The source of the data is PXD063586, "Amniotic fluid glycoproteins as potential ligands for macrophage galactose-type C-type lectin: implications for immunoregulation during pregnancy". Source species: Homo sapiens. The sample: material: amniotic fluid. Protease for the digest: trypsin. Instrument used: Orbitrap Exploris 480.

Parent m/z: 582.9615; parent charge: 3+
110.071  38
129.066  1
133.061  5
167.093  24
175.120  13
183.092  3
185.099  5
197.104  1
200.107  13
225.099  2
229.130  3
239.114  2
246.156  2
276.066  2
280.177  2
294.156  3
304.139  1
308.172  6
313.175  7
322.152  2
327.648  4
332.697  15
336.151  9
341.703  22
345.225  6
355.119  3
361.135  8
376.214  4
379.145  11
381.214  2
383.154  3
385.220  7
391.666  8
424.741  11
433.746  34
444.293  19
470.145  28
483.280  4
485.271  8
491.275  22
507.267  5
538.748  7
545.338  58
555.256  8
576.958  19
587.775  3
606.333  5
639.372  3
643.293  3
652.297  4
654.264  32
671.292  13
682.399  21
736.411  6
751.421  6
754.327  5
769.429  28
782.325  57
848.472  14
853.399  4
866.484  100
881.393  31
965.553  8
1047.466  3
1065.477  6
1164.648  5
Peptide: DC(cam)H(cam)LAQVPSHTVVAR (prob. 90%)
Mods: carbamidomethylation on C2 and carbamidomethylation on H3; Molecular formula: C73H119N25O23S; Error: -0.3 ppm; Matched intensity: 83%; Bonds covered: 13 of 14; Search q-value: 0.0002; Source protein: Serotransferrin (TF, P02787); Position in protein: 259-273; Organism: Homo sapiens; Precursor neutral mass: 1745.863 Da
Peak labels: 175.120 y1 | 246.156 y2 | 345.225 y3 | 444.293 y4 | 545.338 y5 | 682.399 y6 | 341.703 y6++ | 769.429 y7 | 385.220 y7++ | 866.484 y8 | 433.746 y8++ | 965.553 y9 | 483.280 y9++ | 1164.648 y11 | 639.372 y12++ | 736.411 y13++ | 491.275 y13+++ | 276.066 b2 | 470.145 b3 | 654.264 b5 | 782.325 b6 | 391.666 b6++ | 881.393 b7 | 1065.477 b9 | 652.297 b11++ | 229.130 y2-NH3 | 332.697 y6-H2O++ | 751.421 y7-H2O | 376.214 y7-H2O++ | 848.472 y8-H2O | 424.741 y8-H2O++ | 383.154 b6-NH3++ | 1047.466 b9-H2O | 643.293 b11-H2O++ | 754.327 a6 | 853.399 a7 | 576.958 prec-H2O+++ | 197.104 internal-SH-CO | 225.099 internal-SH | 239.114 internal-HT | 280.177 internal-H(cam)L-CO | 304.139 internal-PSH-H2O | 308.172 internal-H(cam)L | 322.152 internal-PSH | 355.119 internal-C(cam)H(cam) | 507.267 internal-H(cam)LAQ | 110.071 imm. H